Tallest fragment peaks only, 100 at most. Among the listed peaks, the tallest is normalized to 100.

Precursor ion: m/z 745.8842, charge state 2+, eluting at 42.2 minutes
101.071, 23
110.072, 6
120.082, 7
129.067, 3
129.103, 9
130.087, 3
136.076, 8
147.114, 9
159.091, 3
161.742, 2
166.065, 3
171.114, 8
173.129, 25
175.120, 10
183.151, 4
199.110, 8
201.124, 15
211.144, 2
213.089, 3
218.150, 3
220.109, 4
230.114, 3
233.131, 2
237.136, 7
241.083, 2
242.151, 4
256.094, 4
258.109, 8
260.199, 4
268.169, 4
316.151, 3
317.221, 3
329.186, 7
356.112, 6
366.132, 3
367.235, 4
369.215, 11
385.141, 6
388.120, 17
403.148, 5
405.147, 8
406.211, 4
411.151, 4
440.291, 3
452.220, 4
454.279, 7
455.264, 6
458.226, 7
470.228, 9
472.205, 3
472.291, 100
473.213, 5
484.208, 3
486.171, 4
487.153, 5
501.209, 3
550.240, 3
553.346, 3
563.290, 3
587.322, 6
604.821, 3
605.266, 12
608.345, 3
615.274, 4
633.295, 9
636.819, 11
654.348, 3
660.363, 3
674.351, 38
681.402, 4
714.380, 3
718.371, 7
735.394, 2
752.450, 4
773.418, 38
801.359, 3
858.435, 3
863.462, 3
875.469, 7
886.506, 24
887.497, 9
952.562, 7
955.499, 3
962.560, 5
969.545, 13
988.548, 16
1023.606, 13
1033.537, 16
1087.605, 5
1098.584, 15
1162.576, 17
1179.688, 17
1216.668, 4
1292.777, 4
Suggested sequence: SLQEM(+15.99)IVSDPSLR
Estimated confidence: confident
Close rivals: n/a
PTMs: oxidation on M5
Elemental formula: C62H107N17O23S
Theoretical neutral mass: 1489.7446 Da
Error: +6.2 ppm
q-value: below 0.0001
Protein: Peptide chain release factor 1, mitochondrial (MRF1, P30775)
Species: Saccharomyces cerevisiae
Residues whose order the peaks leave open: S1-L2, P10-L12
Ions assigned: 101.071 = imm. Q, 173.129 = a2, 175.120 = y1, 201.124 = b2, 213.089 = int. DP, 230.114 = int. QE-CO, 242.151 = int. LQ, 258.109 = int. QE, 329.186 = b3, 405.147 = int. QEM(+15.99), 454.279 = y4-H2O, 455.264 = y4-NH3, 458.226 = b4, 472.291 = y4, 587.322 = y5, 605.266 = b5, 636.819 = y11-H2O²⁺, 654.348 = b6-CH4SO, 674.351 = y6, 773.418 = y7, 886.506 = y8, 969.545 = y9-CH4SO, 1033.537 = y9, 1098.584 = y10-CH4SO, 1162.576 = y10

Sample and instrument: The sample comes from Saccharomyces cerevisiae. The sample: material: mitochondria; genotype: fmp40 deletion; method: Orbitrap Exploris 480, DDA positive mode. Peptides were produced with trypsin as the protease. The spectra were recorded with HCD fragmentation.